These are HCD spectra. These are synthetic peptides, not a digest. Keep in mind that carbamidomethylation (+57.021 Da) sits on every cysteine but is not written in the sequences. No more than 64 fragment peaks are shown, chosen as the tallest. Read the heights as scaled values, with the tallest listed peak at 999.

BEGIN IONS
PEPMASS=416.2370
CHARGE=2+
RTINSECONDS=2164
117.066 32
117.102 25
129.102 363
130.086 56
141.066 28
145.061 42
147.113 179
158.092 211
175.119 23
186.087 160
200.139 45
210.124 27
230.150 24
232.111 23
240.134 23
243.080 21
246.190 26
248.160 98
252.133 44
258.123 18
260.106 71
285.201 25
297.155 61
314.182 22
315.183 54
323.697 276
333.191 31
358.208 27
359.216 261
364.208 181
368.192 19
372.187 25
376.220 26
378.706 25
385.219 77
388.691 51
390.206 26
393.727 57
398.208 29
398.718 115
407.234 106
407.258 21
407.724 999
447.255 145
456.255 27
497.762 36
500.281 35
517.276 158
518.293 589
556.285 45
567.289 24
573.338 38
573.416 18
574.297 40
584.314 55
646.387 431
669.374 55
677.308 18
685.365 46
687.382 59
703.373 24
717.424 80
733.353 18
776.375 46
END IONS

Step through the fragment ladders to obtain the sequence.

Neutral mass 830.459 Da (precursor m/z 416.2370, 2+).

The y ions, taken from the C-terminus, build up from water plus a proton (19.018):
y1 147.113: +128.095 = K
y2 248.160: +101.047 = T
y3 376.220: +128.060 = Q
y4 447.255: +71.035 = A
y5 518.293: +71.038 = A
y6 646.387: +128.094 = K
y7 717.424: +71.037 = A
MH+ exceeds the last y ion by 114.04, corresponding to N

b series from the N-terminal end, starting value H+ (1.007):
b2 186.087: +185.080 = a gap that could be A + N, or G + Q
b3 314.182: +128.095 = K
b4 385.219: +71.037 = A
b5 456.255: +71.036 = A
b6 584.314: +128.059 = Q
b7 685.365: +101.051 = T
From the final b ion to the full peptide (MH+, water subtracted): 128.09 = K

We match the spectrum to NAKAAQTK, calculated mass 830.461 Da.

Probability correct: 99%
Peak annotations: 129.102 is y1-H2O, 130.086 is y1-NH3, 147.113 is y1, 158.092 is a2, 186.087 is b2, 200.139 is int AK, 230.150 is y2-H2O, 248.160 is y2, 297.155 is b3-NH3, 314.182 is b3, 315.183 is y6-NH3^2+, 323.697 is y6^2+, 358.208 is y3-H2O, 359.216 is y7^2+, 368.192 is b4-NH3, 372.187 is int AAQT, 376.220 is y3, 385.219 is b4, 407.234 is prec-H2O^2+, 407.724 is prec-NH3^2+, 447.255 is y4, 456.255 is b5, 500.281 is y5-H2O, 518.293 is y5, 567.289 is b6-NH3, 584.314 is b6, 646.387 is y6, 685.365 is b7, 717.424 is y7